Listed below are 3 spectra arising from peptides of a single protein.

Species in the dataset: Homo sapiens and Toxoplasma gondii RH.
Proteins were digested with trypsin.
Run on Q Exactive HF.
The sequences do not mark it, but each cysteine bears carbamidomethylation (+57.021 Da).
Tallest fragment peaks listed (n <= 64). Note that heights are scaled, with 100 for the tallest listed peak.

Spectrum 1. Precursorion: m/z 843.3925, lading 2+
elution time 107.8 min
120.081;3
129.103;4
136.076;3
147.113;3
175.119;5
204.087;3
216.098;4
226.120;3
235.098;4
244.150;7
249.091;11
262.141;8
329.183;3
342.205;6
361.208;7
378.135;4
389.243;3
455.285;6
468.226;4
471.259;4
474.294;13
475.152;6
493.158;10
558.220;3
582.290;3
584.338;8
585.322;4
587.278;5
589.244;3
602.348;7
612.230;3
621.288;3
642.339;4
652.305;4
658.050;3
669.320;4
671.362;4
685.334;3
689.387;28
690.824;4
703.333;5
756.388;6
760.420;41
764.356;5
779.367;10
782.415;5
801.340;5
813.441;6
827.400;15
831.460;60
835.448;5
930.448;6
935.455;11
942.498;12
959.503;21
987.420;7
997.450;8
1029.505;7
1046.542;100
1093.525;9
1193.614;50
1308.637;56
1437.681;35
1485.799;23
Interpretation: M(ox)TEDFSQAASQLVDK, probability 99%
Marked peaks:
* 1046.542 = y10
* 831.460 = y8
* 1308.637 = y12
* 1193.614 = y11
* 760.420 = y7
* 1437.681 = y13
* 689.387 = y6
* 959.503 = y9
* 474.294 = y4
* 942.498 = y9-NH3
* 249.091 = b2
* 493.158 = b4
* 262.141 = y2
* 584.338 = y5-H2O
* 1029.505 = y10-NH3
* 602.348 = y5
* 361.208 = y3
* 475.152 = b4-H2O
* 813.441 = y8-H2O
* 471.259 = y9-H2O(2+)
* 671.362 = y6-H2O
* 216.098 = int SQ
* 129.103 = y1-H2O
* 585.322 = y5-NH3
* 378.135 = b3
* 147.113 = y1
* 120.081 = imm F
* 329.183 = int SQL

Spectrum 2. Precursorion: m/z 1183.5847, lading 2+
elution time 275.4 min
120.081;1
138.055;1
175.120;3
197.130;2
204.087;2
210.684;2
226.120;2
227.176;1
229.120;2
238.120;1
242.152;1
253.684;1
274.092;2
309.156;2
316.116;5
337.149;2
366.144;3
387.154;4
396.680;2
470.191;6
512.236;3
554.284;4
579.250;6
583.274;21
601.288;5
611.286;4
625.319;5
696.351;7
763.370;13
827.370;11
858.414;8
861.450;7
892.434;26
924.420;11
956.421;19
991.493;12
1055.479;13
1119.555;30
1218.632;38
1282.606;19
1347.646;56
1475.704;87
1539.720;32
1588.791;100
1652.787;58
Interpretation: IDEAATILQEVQVETFGAM(ox)ER, probability 99%
Marked peaks:
* 1588.791 = y14-CH4SO
* 1475.704 = y13-CH4SO
* 1652.787 = y14
* 1347.646 = y12-CH4SO
* 1539.720 = y13
* 583.274 = b6-H2O
* 1282.606 = y11
* 956.421 = y8
* 1055.479 = y9
* 763.370 = y7-CH4SO
* 827.370 = y7
* 696.351 = b7-H2O
* 579.250 = y5
* 316.116 = int DEA
* 601.288 = b6
* 387.154 = int DEAA
* 175.120 = y1
* 229.120 = b2
* 120.081 = imm F

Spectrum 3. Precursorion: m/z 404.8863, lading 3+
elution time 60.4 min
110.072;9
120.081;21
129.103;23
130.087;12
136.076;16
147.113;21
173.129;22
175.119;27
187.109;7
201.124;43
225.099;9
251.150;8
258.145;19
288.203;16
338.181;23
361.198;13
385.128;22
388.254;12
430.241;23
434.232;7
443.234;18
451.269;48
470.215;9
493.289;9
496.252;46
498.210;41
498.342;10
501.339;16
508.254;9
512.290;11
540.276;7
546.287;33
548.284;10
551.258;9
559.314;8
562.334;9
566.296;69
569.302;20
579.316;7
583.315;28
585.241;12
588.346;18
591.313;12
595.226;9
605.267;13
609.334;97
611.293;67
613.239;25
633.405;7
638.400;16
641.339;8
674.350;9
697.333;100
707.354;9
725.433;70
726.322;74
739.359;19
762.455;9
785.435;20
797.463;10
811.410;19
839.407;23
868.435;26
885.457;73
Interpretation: VDLCSHLIQK, probability 99%
Marked peaks:
* 885.457 = y7
* 725.433 = y6
* 451.269 = int SHLI
* 498.210 = int LCSH
* 868.435 = y7-NH3
* 129.103 = y1-H2O
* 338.181 = int SHL
* 385.128 = int CSH
* 147.113 = y1
* 258.145 = y2-NH3
* 443.234 = y7(2+)
* 501.339 = y4
* 638.400 = y5
* 388.254 = y3
* 130.087 = y1-NH3
* 548.284 = y9-H2O(2+)
* 110.072 = imm H
* 470.215 = b4-H2O
* 434.232 = y7-H2O(2+)
* 187.109 = a2

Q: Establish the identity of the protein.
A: 26S proteasome non-ATPase regulatory subunit,putative (BN1205_073380, B9PKI5, Toxoplasma gondii).

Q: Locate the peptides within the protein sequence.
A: MTEDFSQAASQLVDK (24-38), IDEAATILQEVQVETFGAMER (181-201), VDLCSHLIQK (456-465).

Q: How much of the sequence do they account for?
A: They cover 9% of the protein, 46 of its 485 residues.